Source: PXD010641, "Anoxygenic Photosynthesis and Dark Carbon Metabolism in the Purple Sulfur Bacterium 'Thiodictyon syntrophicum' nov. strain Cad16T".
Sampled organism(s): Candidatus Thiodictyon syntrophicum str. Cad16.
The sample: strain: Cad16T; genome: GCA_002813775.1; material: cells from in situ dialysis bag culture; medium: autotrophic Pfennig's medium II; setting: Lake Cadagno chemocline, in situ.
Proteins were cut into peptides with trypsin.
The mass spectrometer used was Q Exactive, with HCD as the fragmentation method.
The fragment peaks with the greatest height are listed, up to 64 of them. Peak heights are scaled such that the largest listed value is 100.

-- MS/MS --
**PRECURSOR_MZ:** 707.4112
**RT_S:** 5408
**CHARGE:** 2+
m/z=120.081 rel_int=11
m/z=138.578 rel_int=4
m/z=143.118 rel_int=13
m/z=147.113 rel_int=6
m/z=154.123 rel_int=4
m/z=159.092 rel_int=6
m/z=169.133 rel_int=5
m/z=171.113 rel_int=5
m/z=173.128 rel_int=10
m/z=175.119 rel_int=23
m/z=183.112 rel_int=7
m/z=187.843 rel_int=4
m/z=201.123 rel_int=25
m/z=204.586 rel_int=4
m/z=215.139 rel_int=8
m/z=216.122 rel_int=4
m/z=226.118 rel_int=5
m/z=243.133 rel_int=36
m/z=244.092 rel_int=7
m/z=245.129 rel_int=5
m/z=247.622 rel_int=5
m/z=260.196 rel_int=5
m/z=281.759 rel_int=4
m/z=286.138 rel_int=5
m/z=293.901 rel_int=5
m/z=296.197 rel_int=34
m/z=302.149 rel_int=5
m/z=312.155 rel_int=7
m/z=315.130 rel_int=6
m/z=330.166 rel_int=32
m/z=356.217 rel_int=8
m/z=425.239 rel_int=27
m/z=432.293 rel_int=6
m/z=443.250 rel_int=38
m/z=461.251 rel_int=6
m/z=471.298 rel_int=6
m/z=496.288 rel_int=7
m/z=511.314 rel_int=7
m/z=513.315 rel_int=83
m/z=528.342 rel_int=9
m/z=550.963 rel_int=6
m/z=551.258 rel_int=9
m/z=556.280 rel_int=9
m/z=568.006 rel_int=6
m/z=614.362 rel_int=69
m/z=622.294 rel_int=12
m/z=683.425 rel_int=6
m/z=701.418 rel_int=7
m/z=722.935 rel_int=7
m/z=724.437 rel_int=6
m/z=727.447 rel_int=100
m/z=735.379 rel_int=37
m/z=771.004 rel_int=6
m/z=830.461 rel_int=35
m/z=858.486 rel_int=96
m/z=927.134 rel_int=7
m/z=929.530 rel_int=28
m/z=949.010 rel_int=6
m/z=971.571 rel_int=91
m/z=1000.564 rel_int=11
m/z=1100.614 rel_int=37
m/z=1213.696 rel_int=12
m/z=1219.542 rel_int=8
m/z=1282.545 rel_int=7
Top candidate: LSLELMLTPQLR
Match confidence: very strong
Elemental formula: C63H112N16O18S
Calculated mass: 1412.8061 Da
Cleavages seen: 8 of 11
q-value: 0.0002
From protein: Alcohol dehydrogenase (THSYN_01175, A0A2K8U2A2)
Order not shown by the fragments: L1-S2, P9-L11
Explained peaks:
mz,ion
175.119,y1
513.315,y4
614.362,y5
727.447,y6
858.486,y7
971.571,y8
1100.614,y9
1213.696,y10
201.123,b2
443.250,b4
496.288,y4-NH3
183.112,b2-H2O
296.197,b3-H2O
425.239,b4-H2O
173.128,a2
215.139,internal LT
226.118,internal PQ
243.133,internal LE
312.155,internal SLE-H2O
330.166,internal SLE
356.217,internal LEL
Likely also present: GIDQAVEAAVAELK [z=2] - y1 147.113, b2 171.113, y2 260.196, b3 286.138, y7 701.418, y8 830.461, y9 929.530, y10 1000.564